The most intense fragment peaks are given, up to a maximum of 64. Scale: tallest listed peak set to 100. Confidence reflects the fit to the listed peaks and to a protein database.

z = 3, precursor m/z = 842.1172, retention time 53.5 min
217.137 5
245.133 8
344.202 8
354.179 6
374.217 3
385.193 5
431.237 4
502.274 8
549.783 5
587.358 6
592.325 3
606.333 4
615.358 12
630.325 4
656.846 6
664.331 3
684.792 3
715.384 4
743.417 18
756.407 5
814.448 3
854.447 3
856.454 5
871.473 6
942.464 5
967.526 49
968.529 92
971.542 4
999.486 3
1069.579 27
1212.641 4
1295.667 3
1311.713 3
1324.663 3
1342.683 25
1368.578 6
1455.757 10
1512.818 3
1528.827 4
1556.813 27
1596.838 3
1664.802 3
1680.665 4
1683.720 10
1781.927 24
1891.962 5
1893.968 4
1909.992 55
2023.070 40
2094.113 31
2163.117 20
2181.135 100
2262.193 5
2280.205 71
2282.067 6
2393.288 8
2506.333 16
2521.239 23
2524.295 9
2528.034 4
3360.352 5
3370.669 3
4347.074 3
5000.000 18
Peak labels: y3 +QAR at 374.217 | y4 +Q at 502.274 | y5 +I at 615.358 | y6 +Q at 743.417 | y7 +Q at 871.473 | y8 +P at 968.529 | y20 at 2280.205 | y21 +L at 2393.288 | b2 +ML at 245.133 | b14 at 1556.813 | b16 +PQ at 1781.927 | b17 +Q at 1909.992 | b18 +I at 2023.070 | y7-NH3 at 854.447 | b17-H2O at 1891.962 | a2 at 217.137 | a14 at 1528.827 | internal PQQ at 354.179
Candidates, best first: {"MLISAIQANREELSPQQIQQAR": "probable, 90%"}
Modifications: none | Explained intensity: 45% | Measured neutral mass: 2523.330 Da

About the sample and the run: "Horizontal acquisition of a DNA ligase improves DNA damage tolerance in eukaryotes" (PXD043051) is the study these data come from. This sample is of Adineta vaga origin. Sample conditions: material: whole animal soluble protein extract. enzyme=trypsin. Analysis was carried out on timsTOF Pro.